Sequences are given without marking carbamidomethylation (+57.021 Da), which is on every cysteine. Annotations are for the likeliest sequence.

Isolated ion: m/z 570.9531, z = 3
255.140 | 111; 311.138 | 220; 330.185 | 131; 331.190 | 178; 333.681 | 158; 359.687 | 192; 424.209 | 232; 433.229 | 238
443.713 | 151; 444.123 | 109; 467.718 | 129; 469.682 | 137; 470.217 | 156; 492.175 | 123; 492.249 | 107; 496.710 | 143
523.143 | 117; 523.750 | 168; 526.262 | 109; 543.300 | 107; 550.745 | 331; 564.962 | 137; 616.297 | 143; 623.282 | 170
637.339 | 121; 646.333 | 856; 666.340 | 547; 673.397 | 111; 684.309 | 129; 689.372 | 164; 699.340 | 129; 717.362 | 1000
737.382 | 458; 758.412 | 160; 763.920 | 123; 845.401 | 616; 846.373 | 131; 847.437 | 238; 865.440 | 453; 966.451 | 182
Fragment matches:
| m/z | ion |
|---|---|
| 333.681 | y6++ |
| 433.229 | y8++ |
| 646.333 | b5 |
| 666.340 | y6 |
| 689.372 | a6 |
| 717.362 | b6 |
| 737.382 | y7 |
| 847.437 | y8-H2O |
| 865.440 | y8 |
Rank 1: FRVENAEQAYADAVK
Probability correct: 0.80
Not ruled out: none of these (0.20)

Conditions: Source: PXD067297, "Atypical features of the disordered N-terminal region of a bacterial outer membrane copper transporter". The sample was prepared from Caulobacter vibrioides NA1000. Cleaved with trypsin. The mass spectrometer used for acquisition was timsTOF Pro.